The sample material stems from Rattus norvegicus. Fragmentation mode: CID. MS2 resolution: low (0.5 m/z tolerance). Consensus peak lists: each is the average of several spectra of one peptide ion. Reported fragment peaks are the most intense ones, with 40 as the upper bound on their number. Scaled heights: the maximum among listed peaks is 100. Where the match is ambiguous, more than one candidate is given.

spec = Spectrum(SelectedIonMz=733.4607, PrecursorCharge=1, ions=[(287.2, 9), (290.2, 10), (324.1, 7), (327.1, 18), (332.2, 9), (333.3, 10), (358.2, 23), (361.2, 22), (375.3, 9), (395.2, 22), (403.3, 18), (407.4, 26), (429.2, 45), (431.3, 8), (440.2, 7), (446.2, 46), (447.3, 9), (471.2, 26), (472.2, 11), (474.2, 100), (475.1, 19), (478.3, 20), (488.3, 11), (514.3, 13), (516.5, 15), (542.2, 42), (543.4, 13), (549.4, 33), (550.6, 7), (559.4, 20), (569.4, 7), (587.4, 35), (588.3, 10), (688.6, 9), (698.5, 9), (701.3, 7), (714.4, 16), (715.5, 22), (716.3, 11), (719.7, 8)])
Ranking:
#1 ALAAFLK (confidence 99%)
Chemical formula: C36H60N8O8 | Share of listed intensity explained: 48% | Bonds covered: 5 of 6 | Source protein: Small ribosomal subunit protein eS19 (Rps19, P17074) | Protein positions: 17-23 | Residues the ladder does not order: A1-L2
Interpreted peaks:
- 327.1: b4
- 407.4: y3
- 446.2: a5
- 474.2: b5
- 475.1: b5 iso1
- 478.3: y4
- 549.4: y5
- 550.6: y5 iso1
- 559.4: a6
- 569.4: b6-18
- 587.4: b6
- 588.3: b6 iso1
- 715.5: precursor-18